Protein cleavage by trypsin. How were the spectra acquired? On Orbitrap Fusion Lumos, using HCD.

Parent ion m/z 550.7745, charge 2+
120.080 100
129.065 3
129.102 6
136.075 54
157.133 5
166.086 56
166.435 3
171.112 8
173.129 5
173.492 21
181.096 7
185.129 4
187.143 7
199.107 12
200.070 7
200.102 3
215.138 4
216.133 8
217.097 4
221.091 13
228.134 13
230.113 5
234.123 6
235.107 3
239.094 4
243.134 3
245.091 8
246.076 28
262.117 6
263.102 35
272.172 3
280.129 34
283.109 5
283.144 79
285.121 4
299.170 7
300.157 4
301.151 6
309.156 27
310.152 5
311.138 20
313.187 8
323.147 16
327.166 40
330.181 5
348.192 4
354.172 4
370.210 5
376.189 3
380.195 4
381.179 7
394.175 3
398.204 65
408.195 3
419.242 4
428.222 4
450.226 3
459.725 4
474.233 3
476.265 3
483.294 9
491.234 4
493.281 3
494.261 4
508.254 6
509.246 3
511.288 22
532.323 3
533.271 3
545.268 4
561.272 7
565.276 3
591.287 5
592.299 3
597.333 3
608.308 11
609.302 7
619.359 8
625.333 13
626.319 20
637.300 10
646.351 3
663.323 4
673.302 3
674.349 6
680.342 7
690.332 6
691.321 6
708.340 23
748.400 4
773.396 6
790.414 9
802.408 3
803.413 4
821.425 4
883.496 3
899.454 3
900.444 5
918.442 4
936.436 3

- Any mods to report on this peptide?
  No reportable modification.

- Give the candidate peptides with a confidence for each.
  YFPTQALNF - very strong

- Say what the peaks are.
  120.080 = imm. F | 136.075 = imm. Y | 157.133 = int. AL-CO | 166.086 = y1 | 171.112 = int. PT-CO | 181.096 = int. PT-H2O | 185.129 = int. AL | 199.107 = int. PT | 200.102 = int. QA | 228.134 = int. LN | 230.113 = int. TQ | 263.102 = y2-NH3 | 280.129 = y2 | 283.144 = a2 | 299.170 = int. ALN | 301.151 = int. TQA | 309.156 = int. PTQ-H2O | 311.138 = b2 | 313.187 = int. QAL | 327.166 = int. PTQ | 376.189 = y3-NH3 | 380.195 = a3 | 398.204 = int. PTQA | 408.195 = b3 | 491.234 = b4-H2O | 509.246 = b4 | 511.288 = int. PTQAL | 592.299 = y5 | 609.302 = a5 | 625.333 = int. PTQALN | 637.300 = b5 | 680.342 = a6 | 690.332 = b6-H2O | 691.321 = b6-NH3 | 708.340 = b6 | 773.396 = y7-NH3 | 790.414 = y7 | 803.413 = b7-H2O | 821.425 = b7 | 918.442 = b8-NH3

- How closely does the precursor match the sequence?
  Calculation gives m/z 550.7742, hence an error of +0.5 ppm.

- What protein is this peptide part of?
  ADP/ATP translocase 1 (Slc25a4, P48962), residues 81 to 89 (shared; other genes: 2).

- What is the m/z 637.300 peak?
  Peak at m/z 637.300, assigned b5: the first 5 residues (YFPTQ), charge 1+.